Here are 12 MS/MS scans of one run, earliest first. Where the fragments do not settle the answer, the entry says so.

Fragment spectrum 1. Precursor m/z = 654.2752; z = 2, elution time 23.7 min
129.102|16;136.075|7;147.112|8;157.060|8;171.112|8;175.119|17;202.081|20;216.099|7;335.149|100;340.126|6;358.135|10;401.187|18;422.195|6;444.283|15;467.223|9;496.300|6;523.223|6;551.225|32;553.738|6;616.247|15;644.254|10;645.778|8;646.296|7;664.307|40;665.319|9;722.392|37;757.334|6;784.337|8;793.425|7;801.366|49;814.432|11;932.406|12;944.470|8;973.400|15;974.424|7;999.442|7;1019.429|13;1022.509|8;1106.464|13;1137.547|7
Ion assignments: 175.12 = y1 +R, 335.15 = y2 +C[Carbamidomethyl], 551.23 = y4 +TD, 664.31 = y5 +I, 801.37 = y6 +H, 401.19 = y6++, 932.41 = y7 +M, 1019.43 = y8 +S, 1106.46 = y9 +S, 553.74 = y9++, 202.08 = b2 +SN, 644.25 = b6, 757.33 = b7 +I, 973.40 = b9 +TD, 646.30 = y5-H2O, 784.34 = y6-NH3, 358.14 = b4-H2O, 616.25 = a6, 467.22 = internal HITD
Proposed peptide: SNSSMHITDC[Carbamidomethyl]R [almost certain]

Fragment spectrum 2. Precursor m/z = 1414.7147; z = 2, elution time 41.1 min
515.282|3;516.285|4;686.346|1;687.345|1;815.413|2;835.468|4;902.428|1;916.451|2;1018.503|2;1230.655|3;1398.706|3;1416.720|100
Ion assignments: 1230.66 = y9, 1416.72 = y11 +VS, 1398.71 = y11-H2O
Proposed peptide: AISEAGIFC[Carbamidomethyl]LVNHVSFC[Carbamidomethyl]YLIVLM[Oxidation]R [about even]

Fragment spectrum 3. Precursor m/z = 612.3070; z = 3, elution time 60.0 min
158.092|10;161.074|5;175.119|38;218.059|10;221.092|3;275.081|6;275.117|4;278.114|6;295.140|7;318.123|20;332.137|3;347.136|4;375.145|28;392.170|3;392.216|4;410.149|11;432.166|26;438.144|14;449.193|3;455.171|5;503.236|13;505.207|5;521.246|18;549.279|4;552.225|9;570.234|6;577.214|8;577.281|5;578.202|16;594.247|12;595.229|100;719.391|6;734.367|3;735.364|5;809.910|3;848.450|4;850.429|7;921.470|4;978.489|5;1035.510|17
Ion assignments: no assignments
Proposed peptide: no confident match
A peptide near this m/z would explain some peaks: GMGGAMDLVSSAK, 2+, precursor 612.29. Ions: 392.22 = y4, 719.39 = y7, 850.43 = y8, 921.47 = y9, 978.49 = y10, 1035.51 = y11

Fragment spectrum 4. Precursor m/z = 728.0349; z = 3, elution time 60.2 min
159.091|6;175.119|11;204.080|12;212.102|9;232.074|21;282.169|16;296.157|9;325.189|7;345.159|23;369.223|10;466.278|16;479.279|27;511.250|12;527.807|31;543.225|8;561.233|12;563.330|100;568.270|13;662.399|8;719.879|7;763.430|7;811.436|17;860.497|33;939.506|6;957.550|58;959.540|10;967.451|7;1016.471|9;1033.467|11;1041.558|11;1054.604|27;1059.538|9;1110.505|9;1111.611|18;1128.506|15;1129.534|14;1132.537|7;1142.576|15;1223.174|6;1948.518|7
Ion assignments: 175.12 = y1 +R, 369.22 = y3 +PP, 466.28 = y4 +P, 563.33 = y5 +P, 282.17 = y5++, 662.40 = y6 +V, 860.50 = y8 +PT, 957.55 = y9 +P, 479.28 = y9++, 1054.60 = y10 +P, 527.81 = y10++, 811.44 = y16++, 232.07 = b2 +C[Carbamidomethyl]A, 345.16 = b3 +L, 561.23 = b5 +ES, 1128.51 = b11, 543.23 = b5-H2O, 204.08 = a2, 511.25 = internal PPTSQ, 568.27 = internal PPTSQG
Proposed peptide: C[Carbamidomethyl]ALESPPTSQGPPPTVPPPPR [almost certain]

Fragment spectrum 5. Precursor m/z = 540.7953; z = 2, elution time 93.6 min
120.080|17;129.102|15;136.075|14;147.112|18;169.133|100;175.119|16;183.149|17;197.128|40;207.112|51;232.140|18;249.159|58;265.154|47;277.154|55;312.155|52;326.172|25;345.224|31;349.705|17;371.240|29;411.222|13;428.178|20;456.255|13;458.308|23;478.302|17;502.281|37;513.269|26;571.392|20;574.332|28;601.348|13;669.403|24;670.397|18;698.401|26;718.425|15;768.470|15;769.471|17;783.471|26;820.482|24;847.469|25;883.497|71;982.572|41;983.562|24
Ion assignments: 147.11 = y1 +K, 574.33 = b5, 129.10 = y1-H2O, 120.08 = imm. F
Proposed peptide: KAQFVMTQK [about even]
Probably co-isolated: SFEM[Oxidation]LILGR, 2+, precursor 541.29. Ions: 175.12 = y1, 232.14 = y2, 345.22 = y3, 458.31 = y4, 571.39 = y5, 718.43 = y6, 847.47 = y7

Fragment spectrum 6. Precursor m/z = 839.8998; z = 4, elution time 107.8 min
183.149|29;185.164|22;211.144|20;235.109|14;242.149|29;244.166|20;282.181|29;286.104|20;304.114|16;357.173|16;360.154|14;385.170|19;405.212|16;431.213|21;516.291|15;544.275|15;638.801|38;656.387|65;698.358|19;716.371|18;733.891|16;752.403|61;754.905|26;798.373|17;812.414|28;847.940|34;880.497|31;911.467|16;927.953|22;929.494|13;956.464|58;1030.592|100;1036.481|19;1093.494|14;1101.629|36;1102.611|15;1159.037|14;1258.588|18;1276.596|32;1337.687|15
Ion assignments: 752.40 = y6, 880.50 = y7 +K, 698.36 = y12++, 754.91 = y13++ +L, 812.41 = y14++ +D, 847.94 = y15++ +A, 927.95 = y16++ +C[Carbamidomethyl], 956.46 = y17++ +G, 1036.48 = y18++ +C[Carbamidomethyl], 1093.49 = y19++ +N, 242.15 = b2 +LQ, 405.21 = b3 +Y, 929.49 = b7, 798.37 = b6-H2O, 911.47 = b7-H2O, 357.17 = internal LEN
Proposed peptide: LQYYFTLLENC[Carbamidomethyl]GC[Carbamidomethyl]ADLGNC[Carbamidomethyl]AIKPETHIR [highly likely]

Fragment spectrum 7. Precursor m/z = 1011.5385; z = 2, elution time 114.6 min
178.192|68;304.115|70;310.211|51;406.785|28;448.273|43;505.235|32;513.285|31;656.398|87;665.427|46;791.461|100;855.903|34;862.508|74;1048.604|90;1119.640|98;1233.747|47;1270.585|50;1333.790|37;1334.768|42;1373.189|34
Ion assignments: 448.27 = y4, 791.46 = y7 +PVF, 862.51 = y8 +A, 1048.60 = y10 +SV, 1119.64 = y11 +A, 1333.79 = y13 +TL, 304.12 = b3 +TSD
Proposed peptide: TSDVSQATLASVAPVFTVTK [highly likely]

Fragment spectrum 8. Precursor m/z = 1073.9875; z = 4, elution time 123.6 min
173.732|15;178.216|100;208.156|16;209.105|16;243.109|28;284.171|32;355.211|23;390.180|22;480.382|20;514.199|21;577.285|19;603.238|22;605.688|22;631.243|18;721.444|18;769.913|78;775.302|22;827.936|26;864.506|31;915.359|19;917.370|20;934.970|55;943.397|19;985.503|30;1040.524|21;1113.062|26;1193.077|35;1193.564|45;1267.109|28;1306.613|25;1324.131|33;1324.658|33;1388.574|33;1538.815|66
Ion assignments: 284.17 = y2 +HK, 355.21 = y3 +A, 864.51 = y7, 1538.82 = y14, 769.91 = y14++, 934.97 = y17++ +NTD, 1113.06 = y20++ +EQV, 1193.08 = y21++ +C[Carbamidomethyl], 603.24 = b6
Proposed peptide: ATDPSMSEQDWSAIQNFC[Carbamidomethyl]EQVNTDPNGPTHAPWLLAHK [about even]

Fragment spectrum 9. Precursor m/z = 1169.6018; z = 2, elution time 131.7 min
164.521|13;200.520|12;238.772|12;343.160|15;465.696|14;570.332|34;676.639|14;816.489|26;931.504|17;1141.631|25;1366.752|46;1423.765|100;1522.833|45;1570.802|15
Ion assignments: 570.33 = y5, 931.50 = y8 +DFV, 1141.63 = y10 +PI, 1366.75 = y12 +PQ, 1423.77 = y13 +G, 1522.83 = y14 +V, 343.16 = b3 +NEV
Proposed peptide: NEVTDSGIVGPQPIDFVPNALR [highly likely]

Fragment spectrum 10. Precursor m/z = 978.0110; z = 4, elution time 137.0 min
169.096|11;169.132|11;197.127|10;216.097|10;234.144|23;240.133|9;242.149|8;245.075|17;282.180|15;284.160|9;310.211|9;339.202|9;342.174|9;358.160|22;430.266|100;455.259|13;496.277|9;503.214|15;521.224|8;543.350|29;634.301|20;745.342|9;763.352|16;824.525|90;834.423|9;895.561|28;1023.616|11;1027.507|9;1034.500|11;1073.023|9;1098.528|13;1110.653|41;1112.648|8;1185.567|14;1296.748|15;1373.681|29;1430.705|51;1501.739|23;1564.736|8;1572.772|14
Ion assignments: 234.14 = y2 +SK, 430.27 = y4 +PV, 543.35 = y5 +L, 824.53 = y8 +PAI, 895.56 = y9 +A, 1023.62 = y10 +Q, 1110.65 = y11 +S, 1296.75 = y13 +SV, 245.08 = b2 +ED, 358.16 = b3 +L, 521.22 = b4 +Y, 634.30 = b5 +L, 763.35 = b6 +E, 1564.74 = b14, 503.21 = b4-H2O, 745.34 = b6-H2O, 169.10 = internal PA, 169.13 = internal PV-CO, 197.13 = internal PV, 216.10 = internal SQ, 240.13 = internal PAA, 282.18 = internal PAI, 284.16 = internal SPV, 310.21 = internal PVL, 496.28 = internal PVLAD
Proposed peptide: EDLYLEPQVGHDPAGPAASPVLADGLSVSQAPAILPVSK [highly likely]
Probably co-isolated: ALGAAAAGPELAELQEMWK, 2+, precursor 978.50. Ions: 242.15 = b3, 455.26 = b6, 834.42 = y6, 1034.50 = y8, 1373.68 = y11, 1430.71 = y12, 1501.74 = y13, 1572.77 = y14

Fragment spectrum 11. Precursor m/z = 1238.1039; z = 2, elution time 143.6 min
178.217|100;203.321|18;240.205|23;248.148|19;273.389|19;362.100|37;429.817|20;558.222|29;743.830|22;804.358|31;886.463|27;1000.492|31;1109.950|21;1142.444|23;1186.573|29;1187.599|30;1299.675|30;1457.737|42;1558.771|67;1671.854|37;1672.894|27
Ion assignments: 886.46 = y8, 1000.49 = y9 +N, 1186.57 = y10 +W, 1299.68 = y11 +L, 1457.74 = y13 +GT, 1558.77 = y14 +T, 1671.85 = y15 +I, 362.10 = b3 +DMD, 804.36 = b7, 558.22 = b5-H2O
Proposed peptide: DMDLTEVITGTLWNLSSHDSIK [highly likely]

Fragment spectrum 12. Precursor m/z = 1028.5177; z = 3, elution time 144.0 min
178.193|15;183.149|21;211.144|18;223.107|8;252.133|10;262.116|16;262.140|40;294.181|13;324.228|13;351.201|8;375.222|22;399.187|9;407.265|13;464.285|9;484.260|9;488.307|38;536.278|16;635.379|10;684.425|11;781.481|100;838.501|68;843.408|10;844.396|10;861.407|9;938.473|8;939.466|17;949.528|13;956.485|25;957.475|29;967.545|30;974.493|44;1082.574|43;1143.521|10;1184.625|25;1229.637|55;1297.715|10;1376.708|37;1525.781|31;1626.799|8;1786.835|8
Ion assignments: 262.14 = y2 +DK, 375.22 = y3 +L, 488.31 = y4 +L, 684.43 = y6 +PV, 781.48 = y7 +P, 838.50 = y8 +G, 967.55 = y9 +E, 1082.57 = y10 +D, 1229.64 = y11 +F, 1376.71 = y12 +F, 1626.80 = y14 +SY, 1786.84 = y15 +C[Carbamidomethyl], 262.12 = b2 +FN, 861.41 = b9, 974.49 = b10 +I, 1184.63 = b12 +PI, 1297.72 = b13 +L, 949.53 = y9-H2O, 843.41 = b9-H2O, 956.49 = b10-H2O, 957.48 = b10-NH3, 183.15 = internal IP-CO, 211.14 = internal IP, 252.13 = internal GPP, 294.18 = internal PPV, 324.23 = internal IPI, 351.20 = internal GPPV, 407.27 = internal PPVL, 484.26 = internal PILC[Carbamidomethyl], 635.38 = internal PPVLLD
Proposed peptide: FNIGGPTSSIPILC[Carbamidomethyl]SYFFDEGPPVLLDK [almost certain]

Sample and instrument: Organism: Homo sapiens. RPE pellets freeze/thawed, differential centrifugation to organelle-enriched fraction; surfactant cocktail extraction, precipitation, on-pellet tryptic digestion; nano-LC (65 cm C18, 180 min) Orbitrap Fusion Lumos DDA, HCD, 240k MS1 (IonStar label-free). Sample conditions: material: retinal pigment epithelium, organelle-enriched fraction; clinical group: early AMD (Minnesota Grading System stage 2). Digested with trypsin. Source instrument: Orbitrap Fusion Lumos.